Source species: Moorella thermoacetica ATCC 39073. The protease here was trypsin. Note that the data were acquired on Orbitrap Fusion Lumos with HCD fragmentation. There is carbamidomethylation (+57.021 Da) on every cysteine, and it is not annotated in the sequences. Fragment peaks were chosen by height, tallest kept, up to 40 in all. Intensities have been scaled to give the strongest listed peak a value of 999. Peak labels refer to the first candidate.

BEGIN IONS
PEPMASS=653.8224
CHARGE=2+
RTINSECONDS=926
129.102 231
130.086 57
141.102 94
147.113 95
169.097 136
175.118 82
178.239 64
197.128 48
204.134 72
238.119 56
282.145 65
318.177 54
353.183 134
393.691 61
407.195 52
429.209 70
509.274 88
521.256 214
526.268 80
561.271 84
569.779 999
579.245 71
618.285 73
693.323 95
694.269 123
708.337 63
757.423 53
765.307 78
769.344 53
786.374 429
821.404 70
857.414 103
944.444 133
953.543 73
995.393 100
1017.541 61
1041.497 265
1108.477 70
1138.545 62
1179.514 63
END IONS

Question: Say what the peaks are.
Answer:
147.113	y1 +K
204.134	y2 +G
318.177	y3 +N
618.285	y6 +GDQ
786.374	y8 +PA
393.691	y8^2
857.414	y9 +A
429.209	y9^2
944.444	y10 +S
1041.497	y11 +P
521.256	y11^2
1138.545	y12 +P
569.779	y12^2
169.097	b2 +PA
129.102	y1-H2O
130.086	y1-NH3
769.344	y8-NH3
141.102	a2
282.145	internal PPS
353.183	internal APPS

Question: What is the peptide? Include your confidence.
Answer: PAPPSAPAGDQNGK
Confidence: 99%

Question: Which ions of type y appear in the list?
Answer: y1, y2, y3, y6, y8, y9, y10, y11 and y12.

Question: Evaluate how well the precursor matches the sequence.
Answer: Using the theoretical m/z of 653.8229, one obtains an error of -0.8 ppm.

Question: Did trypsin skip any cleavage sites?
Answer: None.